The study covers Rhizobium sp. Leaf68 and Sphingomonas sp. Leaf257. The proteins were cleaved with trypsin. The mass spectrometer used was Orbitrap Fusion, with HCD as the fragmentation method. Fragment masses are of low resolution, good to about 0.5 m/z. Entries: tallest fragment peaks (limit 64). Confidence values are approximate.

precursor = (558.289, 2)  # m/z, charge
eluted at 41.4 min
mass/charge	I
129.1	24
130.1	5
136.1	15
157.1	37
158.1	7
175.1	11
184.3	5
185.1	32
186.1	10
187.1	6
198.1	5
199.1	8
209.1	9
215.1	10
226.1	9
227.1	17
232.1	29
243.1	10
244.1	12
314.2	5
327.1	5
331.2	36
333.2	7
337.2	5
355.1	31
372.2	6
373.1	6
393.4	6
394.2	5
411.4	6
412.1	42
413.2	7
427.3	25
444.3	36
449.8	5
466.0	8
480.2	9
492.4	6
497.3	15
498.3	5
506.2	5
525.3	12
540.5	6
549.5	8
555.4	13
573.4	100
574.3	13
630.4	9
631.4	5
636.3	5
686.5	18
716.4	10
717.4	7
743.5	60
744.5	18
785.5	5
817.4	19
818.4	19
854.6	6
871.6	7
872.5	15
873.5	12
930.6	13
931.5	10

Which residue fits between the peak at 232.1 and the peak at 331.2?
The two peaks differ by 99.1; this matches valine (V), residue mass 99.1.

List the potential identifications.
{"EDQGIEIVGR": "confident, 99%"}

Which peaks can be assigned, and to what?
157.1 (y1-H2O); 175.1 (y1); 215.1 (y2-NH3); 227.1 (b2-H2O); 232.1 (y2); 314.2 (y3-NH3); 331.2 (y3); 355.1 (b3-H2O); 372.2 (y7^2); 373.1 (b3); 412.1 (b4-H2O); 427.3 (y4-NH3 or y8-H2O^2); 444.3 (y4); 525.3 (b5-H2O); 549.5 (parent-H2O^2); 555.4 (y5-H2O); 573.4 (y5); 574.3 (y5 M+1); 686.5 (y6); 743.5 (y7); 744.5 (y7 M+1); 854.6 (y8-NH3); 871.6 (y8)

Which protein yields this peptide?
TonB-dependent receptor (HKX05_19900, A0A7Y7QYJ5, Sphingomonas sanguinis), residues 206 to 215.

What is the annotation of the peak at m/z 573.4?
The peak at m/z 573.4 is assigned to y5, which represents the last 5 residues (EIVGR), charge 1+.

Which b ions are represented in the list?
b3.